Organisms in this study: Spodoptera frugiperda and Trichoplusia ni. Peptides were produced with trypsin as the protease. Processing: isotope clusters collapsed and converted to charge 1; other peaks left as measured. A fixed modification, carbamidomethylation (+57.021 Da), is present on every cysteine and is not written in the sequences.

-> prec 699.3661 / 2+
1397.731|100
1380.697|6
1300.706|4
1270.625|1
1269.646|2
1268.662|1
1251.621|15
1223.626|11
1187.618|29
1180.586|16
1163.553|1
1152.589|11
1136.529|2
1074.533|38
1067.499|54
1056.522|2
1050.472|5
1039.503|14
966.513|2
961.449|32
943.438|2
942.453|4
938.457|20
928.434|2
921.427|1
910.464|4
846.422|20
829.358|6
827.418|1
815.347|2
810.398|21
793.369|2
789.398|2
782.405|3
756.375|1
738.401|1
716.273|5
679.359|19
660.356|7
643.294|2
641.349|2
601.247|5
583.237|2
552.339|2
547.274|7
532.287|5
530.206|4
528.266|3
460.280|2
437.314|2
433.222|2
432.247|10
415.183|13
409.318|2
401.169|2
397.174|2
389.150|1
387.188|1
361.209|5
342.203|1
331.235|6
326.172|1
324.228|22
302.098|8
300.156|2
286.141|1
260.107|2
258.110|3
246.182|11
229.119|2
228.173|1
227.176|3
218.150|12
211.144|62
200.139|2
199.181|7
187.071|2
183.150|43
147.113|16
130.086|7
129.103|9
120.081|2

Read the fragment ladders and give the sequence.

The neutral mass is 1396.718 Da for the 2+ precursor at m/z 699.3661.

y series from the C-terminal end, starting value H2O + H+ (19.018):
y1 147.113: +128.095 = K
y2 218.150: +71.037 = A
y3 331.235: +113.085 = L/I
y4 460.280: +129.045 = E
Last y ion to whole peptide (MH+): 937.44 = a gap, not read here

Reading from the N-terminal end, the b series starts at a proton (1.007):
b? 433.222: +432.215 = a gap, not read here
b? 532.287: +99.065 = V
b? 679.359: +147.072 = F
b? 810.398: +131.039 = M
b? 938.457: +128.059 = Q
b? 1067.499: +129.042 = E
b? 1180.586: +113.087 = L/I
b? 1251.621: +71.035 = A
Step from the final b ion to the whole peptide (MH+ - H2O): 128.09 = K

What the steps support is <432.215>VFMQELAK; they leave the rest open. L is written for L/I.

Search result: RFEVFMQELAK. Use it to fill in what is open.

432.215 = RFE (calculated 432.212)
Its calculated mass is 1396.717 Da, and the precursor gives 1396.718.

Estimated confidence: 0.99
Assignments:
- imm. F, 120.08
- y1-H2O, 129.10
- y1-NH3, 130.09
- y1, 147.11
- y2-H2O, 200.14
- y2, 218.15
- y3, 331.24
- int(MQE), 389.15
- b3, 433.22
- y4, 460.28
- b4, 532.29
- b5, 679.36
- a6, 782.41
- b6-NH3, 793.37
- b6, 810.40
- a7, 910.46
- b7-NH3, 921.43
- b7, 938.46
- a8, 1039.50
- b8-NH3, 1050.47
- b8, 1067.50
- a9, 1152.59
- b9-NH3, 1163.55
- b9, 1180.59
- y10-H2O, 1223.63
- b10, 1251.62
- precursor, 1397.73